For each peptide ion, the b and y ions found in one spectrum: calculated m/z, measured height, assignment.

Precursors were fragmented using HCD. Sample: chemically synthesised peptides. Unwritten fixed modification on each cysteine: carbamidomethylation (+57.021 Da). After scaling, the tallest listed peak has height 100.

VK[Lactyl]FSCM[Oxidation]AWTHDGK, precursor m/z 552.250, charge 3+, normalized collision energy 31
147.113 | 100 <y1+>
204.134 | 40 <y2+>
300.192 | 34 <b2+>
319.161 | 34 <y3+>
347.665 | 34 <b5++>
447.260 | 12 <b3+>
456.220 | 24 <y4+>
481.213 | 14 <y8++>
534.292 | 83 <b4+>
557.268 | 66 <y5+>
743.347 | 20 <y6+>
814.384 | 19 <y7+>
912.395 | 7 <b7+>

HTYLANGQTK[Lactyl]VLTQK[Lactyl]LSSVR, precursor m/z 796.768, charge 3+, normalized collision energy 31
175.119 | 90 <y1+>
239.114 | 21 <b2+>
274.187 | 25 <y2+>
281.171 | 1 <y5++>
293.653 | 1 <b5++>
361.219 | 53 <y3+>
381.229 | 1 <y6++>
443.214 | 4 <b8++>
448.251 | 67 <y4+>
493.738 | 2 <b9++>
495.783 | 11 <y8++>
515.261 | 19 <b4+>
561.336 | 60 <y5+>
586.298 | 25 <b5+>
593.796 | 8 <b10++>
699.872 | 1 <b12++>
700.341 | 14 <b6+>
750.396 | 5 <b13++>
752.441 | 4 <y12++>
757.363 | 11 <b7+>
761.452 | 50 <y6+>
814.426 | 2 <b14++>
816.470 | 1 <y13++>
885.421 | 19 <b8+>
889.510 | 40 <y7+>
914.484 | 6 <b15++>
937.521 | 1 <y16++>
990.558 | 100 <y8+>
1103.642 | 76 <y9+>
1186.585 | 31 <b10+>
1202.710 | 51 <y10+>
1285.654 | 22 <b11+>
1398.738 | 11 <b12+>
1402.826 | 7 <y11+>
1499.785 | 1 <b13+>
1503.874 | 3 <y12+>
1631.933 | 1 <y13+>

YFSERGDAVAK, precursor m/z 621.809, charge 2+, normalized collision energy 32
147.113 | 100 <y1+>
218.150 | 83 <y2+>
252.145 | 1 <y5++>
311.139 | 5 <b2+>
317.218 | 2 <y3+>
388.255 | 29 <y4+>
398.171 | 1 <b3+>
428.185 | 4 <b7++>
463.704 | 8 <b8++>
466.743 | 2 <y9++>
513.238 | 2 <b9++>
527.214 | 3 <b4+>
540.278 | 12 <y10++>
560.304 | 1 <y6+>
683.315 | 10 <b5+>
740.336 | 1 <b6+>
855.363 | 39 <b7+>
926.400 | 45 <b8+>
932.480 | 29 <y9+>
1025.469 | 72 <b9+>
1079.548 | 6 <y10+>
1096.506 | 42 <b10+>

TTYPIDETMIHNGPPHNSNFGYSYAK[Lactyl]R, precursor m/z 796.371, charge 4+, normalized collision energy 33
175.119 | 64 <y1+>
203.103 | 79 <b2+>
446.272 | 19 <y3+>
538.255 | 14 <y13+++>
609.336 | 30 <y4+>
640.297 | 12 <b17+++>
673.314 | 11 <y17+++>
696.367 | 63 <y5+>
756.344 | 12 <b20+++>
806.879 | 13 <y13++>
855.405 | 55 <y14++>
859.431 | 28 <y6+>
869.728 | 26 <y22+++>
883.916 | 28 <y15++>
907.422 | 10 <y23+++>
916.452 | 100 <y7+>
939.773 | 95 <y24+++>
940.937 | 48 <y16++>
994.128 | 10 <y25+++>
1009.467 | 67 <y17++>
1063.521 | 38 <y8+>
1066.009 | 31 <y18++>
1131.529 | 23 <y19++>
1177.564 | 42 <y9+>
1182.053 | 22 <y20++>
1246.574 | 19 <y21++>
1264.596 | 50 <y10+>
1304.088 | 75 <y22++>
1378.639 | 52 <y11+>
1515.698 | 14 <y12+>
1612.750 | 15 <y13+>
1709.803 | 13 <y14+>
1766.824 | 12 <y15+>
1880.867 | 9 <y16+>

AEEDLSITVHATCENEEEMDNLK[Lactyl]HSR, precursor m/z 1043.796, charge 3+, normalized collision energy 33
175.119 | 24 <y1+>
201.087 | 50 <b2+>
262.151 | 17 <y2+>
399.210 | 23 <y3+>
445.157 | 30 <b4+>
599.326 | 23 <y4+>
826.453 | 100 <y6+>
941.480 | 20 <y7+>
1072.520 | 19 <y8+>
1201.563 | 33 <y9+>
1330.606 | 20 <y10+>

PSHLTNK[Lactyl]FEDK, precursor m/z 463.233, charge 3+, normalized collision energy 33
147.113 | 49 <y1+>
161.579 | 4 <b3++>
185.092 | 6 <b2+>
218.121 | 4 <b4++>
262.140 | 100 <y2+>
268.645 | 13 <b5++>
269.629 | 4 <y4++>
322.151 | 70 <b3+>
325.666 | 4 <b6++>
369.687 | 9 <y5++>
391.182 | 35 <y3+>
425.725 | 18 <b7++>
435.235 | 35 <b4+>
499.259 | 1 <b8++>
536.283 | 17 <b5+>
538.251 | 98 <y4+>
602.304 | 2 <y9++>
645.820 | 2 <y10++>
650.326 | 33 <b6+>
738.367 | 37 <y5+>
850.442 | 12 <b7+>
852.410 | 27 <y6+>
953.457 | 16 <y7+>
997.510 | 2 <b8+>
1066.542 | 8 <y8+>

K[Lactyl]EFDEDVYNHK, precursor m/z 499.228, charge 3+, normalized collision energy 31
147.113 | 100 <y1+>
199.611 | 4 <y3++>
281.143 | 11 <y4++>
284.172 | 37 <y2+>
330.166 | 54 <b2+>
330.677 | 34 <y5++>
361.156 | 13 <b5++>
388.190 | 5 <y6++>
398.215 | 28 <y3+>
418.669 | 4 <b6++>
452.712 | 8 <y7++>
477.234 | 51 <b3+>
510.225 | 14 <y8++>
561.278 | 89 <y4+>
583.759 | 34 <y9++>
592.261 | 21 <b4+>
648.281 | 11 <y10++>
660.346 | 40 <y5+>
721.304 | 13 <b5+>
775.373 | 14 <y6+>
836.331 | 30 <b6+>
904.416 | 7 <y7+>
1019.443 | 4 <y8+>
1166.511 | 6 <y9+>